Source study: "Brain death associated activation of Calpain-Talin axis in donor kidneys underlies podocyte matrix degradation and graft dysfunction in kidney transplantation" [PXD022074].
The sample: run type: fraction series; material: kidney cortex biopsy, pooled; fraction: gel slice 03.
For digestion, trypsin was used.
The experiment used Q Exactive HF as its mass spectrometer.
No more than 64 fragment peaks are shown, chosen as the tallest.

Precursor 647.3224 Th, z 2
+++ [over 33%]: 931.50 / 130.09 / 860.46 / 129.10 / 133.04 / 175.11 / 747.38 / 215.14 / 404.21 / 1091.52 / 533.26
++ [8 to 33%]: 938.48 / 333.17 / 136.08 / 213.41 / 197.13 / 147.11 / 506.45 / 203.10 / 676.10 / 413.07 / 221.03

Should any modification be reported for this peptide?
Affirmative: carbamidomethylation on C3.

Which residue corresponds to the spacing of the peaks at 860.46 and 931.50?
A gap of 71.04 fits alanine (A), residue mass 71.04.

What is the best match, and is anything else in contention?
TTC[Carbamidomethyl]ALTLEAGEK - confident

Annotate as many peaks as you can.
129.10 y1-H2O; 130.09 y1-NH3; 133.04 Imm-C(cam); 147.11 y1; 175.11 a2; 197.13 int. LT-H2O; 203.10 b2; 215.14 int. LT; 333.17 y3; 404.21 y4; 533.26 y5; 747.38 y7; 860.46 y8; 931.50 y9; 1091.52 y10

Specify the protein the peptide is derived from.
Nesprin-2 (SYNE2, Q8WXH0), residues 5756 to 5767.